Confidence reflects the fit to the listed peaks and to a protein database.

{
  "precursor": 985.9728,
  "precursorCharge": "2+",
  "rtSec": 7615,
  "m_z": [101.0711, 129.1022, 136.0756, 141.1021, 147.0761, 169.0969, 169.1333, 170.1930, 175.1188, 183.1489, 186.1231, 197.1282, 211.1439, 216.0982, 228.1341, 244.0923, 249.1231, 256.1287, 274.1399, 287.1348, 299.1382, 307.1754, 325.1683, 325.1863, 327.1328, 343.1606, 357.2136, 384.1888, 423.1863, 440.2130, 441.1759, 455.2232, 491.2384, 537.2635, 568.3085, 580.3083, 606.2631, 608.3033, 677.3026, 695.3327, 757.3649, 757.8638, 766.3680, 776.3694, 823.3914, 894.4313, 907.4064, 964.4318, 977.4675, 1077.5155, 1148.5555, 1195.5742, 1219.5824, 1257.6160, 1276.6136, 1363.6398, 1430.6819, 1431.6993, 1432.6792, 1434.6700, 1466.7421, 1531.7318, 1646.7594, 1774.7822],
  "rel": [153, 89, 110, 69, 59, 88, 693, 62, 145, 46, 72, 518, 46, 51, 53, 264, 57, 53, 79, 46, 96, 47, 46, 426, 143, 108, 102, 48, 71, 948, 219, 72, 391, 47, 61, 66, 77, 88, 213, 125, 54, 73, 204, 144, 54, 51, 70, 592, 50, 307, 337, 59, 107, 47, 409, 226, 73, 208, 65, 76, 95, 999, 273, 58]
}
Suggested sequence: PVQDPASGAALGMVADC(cam)GVR, 99%
PTMs: carbamidomethylation on C17
Explained intensity: 83%
Cleavages seen: 16 of 19
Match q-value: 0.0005
Protein: Succinate-semialdehyde dehydrogenase, mitochondrial (ALDH5A1, P51649)
Organism: Homo sapiens
Observed mass: 1969.931 Da
Residues whose order the peaks leave open: P1-V2, C17-V19
Fragment annotation: 175.1188 = y1, 491.2384 = y4, 606.2631 = y5, 677.3026 = y6, 776.3694 = y7, 907.4064 = y8, 964.4318 = y9, 1077.5155 = y10, 1148.5555 = y11, 1219.5824 = y12, 1276.6136 = y13, 1363.6398 = y14, 1434.6700 = y15, 1531.7318 = y16, 766.3680 = y16 2+, 1646.7594 = y17, 197.1282 = b2, 325.1863 = b3, 440.2130 = b4, 537.2635 = b5, 608.3033 = b6, 695.3327 = b7, 823.3914 = b9, 894.4313 = b10, 1195.5742 = b13, 757.3649 = y16-H2O 2+, 757.8638 = y16-NH3 2+, 307.1754 = b3-H2O, 423.1863 = b4-NH3, 169.1333 = a2, 580.3083 = a6, 977.4675 = p-NH3 2+, 141.1021 = internal-PA-CO, 169.0969 = internal-PA, 216.0982 = internal-ASG, 228.1341 = internal-VQ, 244.0923 = internal-QD, 256.1287 = internal-PAS, 287.1348 = internal-ASGA, 343.1606 = internal-VQD, 384.1888 = internal-PASGA, 455.2232 = internal-PASGAA, 101.0711 = Imm-Q

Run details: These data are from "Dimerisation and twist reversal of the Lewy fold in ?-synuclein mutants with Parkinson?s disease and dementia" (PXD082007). Sample from Homo sapiens. Sample conditions: material: brain; extract: sarkosyl-insoluble fraction; clinical group: Parkinson's disease; method: label-free LC-MS/MS, Q Exactive Plus. Proteolysis was carried out with trypsin. Fragmented by HCD.